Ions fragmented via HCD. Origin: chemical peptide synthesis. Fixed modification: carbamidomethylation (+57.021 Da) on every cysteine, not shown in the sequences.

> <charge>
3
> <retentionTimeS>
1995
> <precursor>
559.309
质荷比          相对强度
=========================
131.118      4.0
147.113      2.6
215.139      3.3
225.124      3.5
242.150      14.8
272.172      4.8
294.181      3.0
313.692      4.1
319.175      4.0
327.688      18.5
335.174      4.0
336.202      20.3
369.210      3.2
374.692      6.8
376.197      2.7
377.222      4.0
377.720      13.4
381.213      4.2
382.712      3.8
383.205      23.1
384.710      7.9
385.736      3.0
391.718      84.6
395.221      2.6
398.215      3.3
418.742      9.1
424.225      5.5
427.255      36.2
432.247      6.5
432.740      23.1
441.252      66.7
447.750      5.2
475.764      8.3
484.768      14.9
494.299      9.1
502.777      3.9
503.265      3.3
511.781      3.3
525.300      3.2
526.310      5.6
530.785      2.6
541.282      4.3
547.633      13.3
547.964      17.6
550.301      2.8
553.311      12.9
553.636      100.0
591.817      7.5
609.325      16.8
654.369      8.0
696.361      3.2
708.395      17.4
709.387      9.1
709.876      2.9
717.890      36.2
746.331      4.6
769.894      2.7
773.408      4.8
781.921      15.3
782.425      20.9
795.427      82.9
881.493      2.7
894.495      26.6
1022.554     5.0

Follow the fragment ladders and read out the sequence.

Precursor: m/z 559.309; charge: 3+; neutral mass: 1674.905 Da.

y ions read from the C-terminal end; the starting point is water plus a proton (19.018):
y1 147.113: +128.095 = K
y2 294.181: +147.068 = F
y3 381.213: +87.032 = S
y4 494.299: +113.086 = L/I
y5 609.325: +115.026 = D
y6 708.395: +99.070 = V
y7 795.427: +87.032 = S
y8 894.495: +99.068 = V
y9 1022.554: +128.059 = Q
Remaining mass between the last y ion and MH+: 653.36 = a gap that this step does not resolve

The b ions, taken from the N-terminus, build up from a proton (1.007):
b2 242.150: +241.143 = a gap (could be L/I + Q, in either order)
b4 526.310: +284.160 = a gap (could be Q + R, in either order)
b5 654.369: +128.059 = Q
b6 782.425: +128.056 = Q
b7 881.493: +99.068 = V

What the steps support is [gap 241.143][gap 284.160]QQVSVDLSFK; they leave the rest open. Read L as L or I.

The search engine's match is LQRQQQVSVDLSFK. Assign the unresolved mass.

Gap 241.143 -> LQ (241.143)
Gap 284.160 -> RQ (284.160)
The peptide's calculated mass is 1674.905 Da.

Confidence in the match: 99%
Explained peaks: 147.113 = y1, 225.124 = b2-NH3, 242.150 = b2, 294.181 = y2, 319.175 = b5-NH3 2+, 327.688 = b5 2+, 381.213 = y3, 382.712 = b6-H2O 2+, 383.205 = b6-NH3 2+, 391.718 = b6 2+, 398.215 = y7 2+, 432.247 = b7-H2O 2+, 432.740 = b7-NH3 2+, 441.252 = b7 2+, 447.750 = y8 2+, 475.764 = b8-H2O 2+, 484.768 = b8 2+, 494.299 = y4, 502.777 = y9-H2O 2+, 503.265 = y9-NH3 2+, 511.781 = y9 2+, 525.300 = b9-H2O 2+, 526.310 = b4, 541.282 = internal QRQQ, 553.311 = parent-H2O 3+, 553.636 = parent-NH3 3+, 591.817 = b10 2+, 609.325 = y5, 654.369 = b5, 708.395 = y6, 717.890 = y12 2+, 773.408 = y13-NH3 2+, 781.921 = y13 2+, 782.425 = b6, 795.427 = y7, 881.493 = b7, 894.495 = y8, 1022.554 = y9